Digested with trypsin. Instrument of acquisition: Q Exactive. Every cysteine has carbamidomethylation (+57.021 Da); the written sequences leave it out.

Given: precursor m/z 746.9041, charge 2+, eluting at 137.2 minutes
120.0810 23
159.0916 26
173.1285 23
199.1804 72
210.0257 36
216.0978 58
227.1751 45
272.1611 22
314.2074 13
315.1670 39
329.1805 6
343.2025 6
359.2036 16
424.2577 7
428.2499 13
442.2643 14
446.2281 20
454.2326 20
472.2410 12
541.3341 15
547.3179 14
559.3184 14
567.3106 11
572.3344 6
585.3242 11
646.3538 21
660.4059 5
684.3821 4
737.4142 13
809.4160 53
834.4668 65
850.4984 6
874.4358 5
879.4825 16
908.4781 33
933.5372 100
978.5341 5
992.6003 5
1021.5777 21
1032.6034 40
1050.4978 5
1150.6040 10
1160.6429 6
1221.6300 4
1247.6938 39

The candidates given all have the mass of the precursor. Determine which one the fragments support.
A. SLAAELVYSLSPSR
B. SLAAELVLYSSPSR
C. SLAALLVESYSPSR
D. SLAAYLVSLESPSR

Answer: A
Matching b and y ions: 14 for A, 12 for B, 6 for C and 6 for D.

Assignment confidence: confident, 99%
Annotated peaks:
173.1285 a2
272.1611 b3
343.2025 b4
359.2036 y3
446.2281 y4
454.2326 b5-H2O
472.2410 b5
559.3184 y5
567.3106 b6-H2O
585.3242 b6
646.3538 y6
684.3821 b7
809.4160 y7
908.4781 y8
1021.5777 y9
1150.6040 y10
1221.6300 y11